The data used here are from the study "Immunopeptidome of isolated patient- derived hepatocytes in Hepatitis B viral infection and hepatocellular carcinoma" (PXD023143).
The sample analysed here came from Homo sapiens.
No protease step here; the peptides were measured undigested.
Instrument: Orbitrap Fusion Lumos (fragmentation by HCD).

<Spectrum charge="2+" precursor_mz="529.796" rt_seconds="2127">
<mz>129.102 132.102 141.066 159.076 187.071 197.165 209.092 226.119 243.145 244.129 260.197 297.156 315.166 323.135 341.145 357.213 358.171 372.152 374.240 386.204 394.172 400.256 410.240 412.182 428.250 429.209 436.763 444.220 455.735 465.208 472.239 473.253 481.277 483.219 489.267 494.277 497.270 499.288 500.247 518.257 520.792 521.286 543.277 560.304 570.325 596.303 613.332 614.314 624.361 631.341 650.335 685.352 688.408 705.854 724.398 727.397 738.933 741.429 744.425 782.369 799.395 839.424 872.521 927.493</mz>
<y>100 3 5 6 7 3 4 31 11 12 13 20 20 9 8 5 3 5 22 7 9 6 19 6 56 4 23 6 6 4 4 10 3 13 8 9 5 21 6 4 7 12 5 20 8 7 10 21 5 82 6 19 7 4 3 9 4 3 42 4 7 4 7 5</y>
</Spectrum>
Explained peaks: y1 at 132.102, a2 at 159.076, b2 at 187.071, int NK at 243.145, int DK at 244.129, y2 at 260.197, b3-18 at 297.156, b3 at 315.166, y3-17 at 357.213, int DNK at 358.171, int AADN at 372.152, y3 at 374.240, a4 at 400.256, b4-18 at 410.240, b4 at 428.250, int ADNK at 429.209, y8^2 at 436.763, b9-17^2 at 455.735, y4-17 at 472.239, b5-18 at 481.277, y4 at 489.267, y9^2 at 494.277, b5 at 499.288, precursor-18^2 at 520.792, precursor-17^2 at 521.286, y5-17 at 543.277, y5 at 560.304, b6 at 570.325, y6-18 at 613.332, y6-17 at 614.314, y6 at 631.341, b7 at 685.352, y7-17 at 727.397, y7 at 744.425, b8-17 at 782.369, b8 at 799.395, y8 at 872.521, b9 at 927.493
Top candidate: ADKIAADNKL
Probability correct: 0.99
Explained intensity: 67%; Bond coverage: 9 of 9; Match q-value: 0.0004; Organism: Staphylococcus aureus; Residues whose order the peaks leave open: none